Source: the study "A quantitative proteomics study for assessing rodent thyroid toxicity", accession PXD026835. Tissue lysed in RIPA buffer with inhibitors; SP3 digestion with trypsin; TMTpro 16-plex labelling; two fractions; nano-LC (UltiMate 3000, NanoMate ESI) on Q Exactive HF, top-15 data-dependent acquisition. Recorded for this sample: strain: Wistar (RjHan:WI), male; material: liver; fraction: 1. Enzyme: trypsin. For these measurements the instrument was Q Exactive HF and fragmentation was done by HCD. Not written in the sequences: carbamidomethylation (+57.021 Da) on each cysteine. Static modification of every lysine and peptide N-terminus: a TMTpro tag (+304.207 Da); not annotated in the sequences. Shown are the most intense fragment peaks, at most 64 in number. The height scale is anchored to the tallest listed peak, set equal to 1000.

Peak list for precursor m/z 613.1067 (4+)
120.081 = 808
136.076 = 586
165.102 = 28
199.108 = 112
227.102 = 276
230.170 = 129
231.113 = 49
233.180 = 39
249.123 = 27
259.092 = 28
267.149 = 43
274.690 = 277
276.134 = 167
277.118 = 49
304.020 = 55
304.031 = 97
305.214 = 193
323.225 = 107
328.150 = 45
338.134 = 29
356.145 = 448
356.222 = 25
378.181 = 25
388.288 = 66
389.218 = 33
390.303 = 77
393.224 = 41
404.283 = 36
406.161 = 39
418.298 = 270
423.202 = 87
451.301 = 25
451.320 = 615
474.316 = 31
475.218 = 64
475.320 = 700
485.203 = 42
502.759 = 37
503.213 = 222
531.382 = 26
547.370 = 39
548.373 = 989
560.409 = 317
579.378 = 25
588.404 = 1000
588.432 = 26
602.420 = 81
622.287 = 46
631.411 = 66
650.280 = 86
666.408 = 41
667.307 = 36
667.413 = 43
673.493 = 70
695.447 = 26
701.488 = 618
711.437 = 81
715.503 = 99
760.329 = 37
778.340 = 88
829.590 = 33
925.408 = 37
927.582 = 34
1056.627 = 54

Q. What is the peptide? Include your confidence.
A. LGLIPEEFFQFLYPK
Probability correct: 99%
Could also be: none close

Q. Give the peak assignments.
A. F immonium (120.081), Y immonium (136.076), PE-CO internal (199.108), PE internal (227.102), EF-CO internal (249.123), EE internal (259.092), y2++ (274.690), FQ internal (276.134), EF internal (277.118), intact tag (305.214), PEE-H2O internal (338.134), PEE internal (356.145), y3++ (356.222), QFL internal (389.218), a1 (390.303), EEF internal (406.161), b1 (418.298), FFQ internal (423.202), y1 (451.320), b2 (475.320), PEEF internal (503.213), y2 (548.373), a3 (560.409), b3 (588.404), PEEFF internal (650.280), a4 (673.493), b4 (701.488), y3 (711.437), PEEFFQ internal (778.340), b6 (927.582), b7 (1056.627)

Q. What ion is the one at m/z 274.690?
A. Assignment for m/z 274.690: y2++, i.e. the last 2 residues (PK), charge 2+.

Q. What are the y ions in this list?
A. y1, y2 and y3.

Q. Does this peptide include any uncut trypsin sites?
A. None present.